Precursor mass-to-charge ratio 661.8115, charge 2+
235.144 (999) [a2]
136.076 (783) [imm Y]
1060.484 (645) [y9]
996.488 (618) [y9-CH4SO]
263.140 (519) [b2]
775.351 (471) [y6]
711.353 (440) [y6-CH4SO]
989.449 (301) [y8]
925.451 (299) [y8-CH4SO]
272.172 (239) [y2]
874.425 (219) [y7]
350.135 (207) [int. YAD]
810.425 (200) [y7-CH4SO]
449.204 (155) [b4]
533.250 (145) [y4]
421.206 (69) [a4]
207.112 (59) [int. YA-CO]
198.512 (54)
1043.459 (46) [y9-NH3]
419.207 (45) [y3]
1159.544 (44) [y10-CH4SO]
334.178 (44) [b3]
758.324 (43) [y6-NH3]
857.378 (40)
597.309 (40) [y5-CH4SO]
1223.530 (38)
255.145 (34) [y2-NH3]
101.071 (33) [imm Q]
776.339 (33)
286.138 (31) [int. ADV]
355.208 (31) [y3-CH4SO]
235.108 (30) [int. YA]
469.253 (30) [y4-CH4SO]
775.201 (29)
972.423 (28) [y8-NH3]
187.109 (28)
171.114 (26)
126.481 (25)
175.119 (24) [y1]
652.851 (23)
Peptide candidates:
#1 VYADVNQNM[Oxidation]PR	99%
Molecular formula: C55H87N17O19S | Bond coverage: 8 of 10 | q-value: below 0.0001 | From protein: Casein kinase II subunit alpha (SMACR_02854, A0A8S8ZX55) | Observed mass: 1321.608 Da | Order not shown by the fragments: V1-Y2, N6-Q7

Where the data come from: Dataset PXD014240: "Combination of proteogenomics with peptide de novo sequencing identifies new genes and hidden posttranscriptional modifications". The sample comes from Sordaria macrospora. The sample: strain: R19027 (wild type); genotype: wild type; genome: PRJNA391581; material: mycelium; time: 7 days; medium: BMM liquid medium; method: trypsin digestion, pH 8. The digesting enzyme was trypsin.